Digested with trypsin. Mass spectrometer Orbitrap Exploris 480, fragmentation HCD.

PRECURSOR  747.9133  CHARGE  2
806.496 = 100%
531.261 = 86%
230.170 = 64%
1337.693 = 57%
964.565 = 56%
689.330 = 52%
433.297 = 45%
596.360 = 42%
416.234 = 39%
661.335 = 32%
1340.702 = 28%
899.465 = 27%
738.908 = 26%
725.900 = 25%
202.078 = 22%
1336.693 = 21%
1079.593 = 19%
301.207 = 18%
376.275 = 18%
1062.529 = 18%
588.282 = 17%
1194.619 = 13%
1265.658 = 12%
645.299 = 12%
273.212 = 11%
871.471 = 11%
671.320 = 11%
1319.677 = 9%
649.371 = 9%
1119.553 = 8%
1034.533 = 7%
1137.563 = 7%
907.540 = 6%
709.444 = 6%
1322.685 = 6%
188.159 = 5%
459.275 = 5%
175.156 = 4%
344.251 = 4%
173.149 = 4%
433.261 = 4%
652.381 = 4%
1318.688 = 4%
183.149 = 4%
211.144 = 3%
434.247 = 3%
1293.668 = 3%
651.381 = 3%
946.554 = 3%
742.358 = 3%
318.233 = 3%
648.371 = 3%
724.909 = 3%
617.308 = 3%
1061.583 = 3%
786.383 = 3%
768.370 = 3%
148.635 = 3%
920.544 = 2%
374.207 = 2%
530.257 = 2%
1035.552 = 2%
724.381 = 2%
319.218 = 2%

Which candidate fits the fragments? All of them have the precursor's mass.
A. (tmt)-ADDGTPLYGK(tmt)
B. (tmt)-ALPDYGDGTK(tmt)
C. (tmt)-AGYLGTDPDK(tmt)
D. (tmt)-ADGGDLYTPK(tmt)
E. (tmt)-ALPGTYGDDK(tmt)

Answer A: (tmt)-ADDGTPLYGK(tmt). Tally of matched b and y ions: 18 for A, 5 for B, 4 for C, 7 for D and 4 for E.

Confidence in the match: almost certain
Fragment assignments:
- y5, 806.50
- b3, 531.26
- tag ion, 230.17
- y7, 964.57
- b5, 689.33
- y2, 433.30
- y3, 596.36
- b2, 416.23
- a5, 661.34
- b7, 899.47
- prec-H2O^2, 738.91
- y8, 1079.59
- b1, 301.21
- y1, 376.28
- b8, 1062.53
- b4, 588.28
- y9, 1194.62
- a1, 273.21
- a7, 871.47
- b5-H2O, 671.32
- b9, 1119.55
- a8, 1034.53
- y6, 907.54
- y4, 709.44
- int. PL-CO, 183.15
- int. PL, 211.14
- y7-H2O, 946.55
- y8-H2O, 1061.58
- b6, 786.38
- b6-H2O, 768.37
- int. PLY, 374.21